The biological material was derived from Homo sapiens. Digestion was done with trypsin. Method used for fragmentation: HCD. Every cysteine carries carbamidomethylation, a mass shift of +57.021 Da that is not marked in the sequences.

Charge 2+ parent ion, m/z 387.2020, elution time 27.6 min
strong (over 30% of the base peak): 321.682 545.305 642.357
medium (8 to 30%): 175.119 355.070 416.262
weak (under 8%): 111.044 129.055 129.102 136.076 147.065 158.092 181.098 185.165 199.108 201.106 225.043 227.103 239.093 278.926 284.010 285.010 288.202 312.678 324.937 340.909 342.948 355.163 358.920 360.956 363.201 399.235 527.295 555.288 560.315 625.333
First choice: MPEQIR
How sure: very high
Modified residues: none
Formula: C32H56N10O10S
Calculated monoisotopic mass: 772.3902 Da
Explained intensity: 83%
Bonds covered: 5 of 5
Source protein: CCR4-NOT transcription complex subunit 1 (CNOT1, A5YKK6)
Protein positions: 1553-1558
Protein's organism: Homo sapiens
Observed mass: 772.389 Da
Residues whose order the peaks leave open: none
Fragment ions: 158.092 [y1-NH3] | 175.119 [y1] | 199.108 [internal PE-CO] | 201.106 [a2] | 227.103 [internal PE] | 288.202 [y2] | 312.678 [y5-H2O 2+] | 321.682 [y5 2+] | 355.163 [internal PEQ] | 399.235 [y3-NH3] | 416.262 [y3] | 527.295 [y4-H2O] | 545.305 [y4] | 625.333 [y5-NH3] | 642.357 [y5]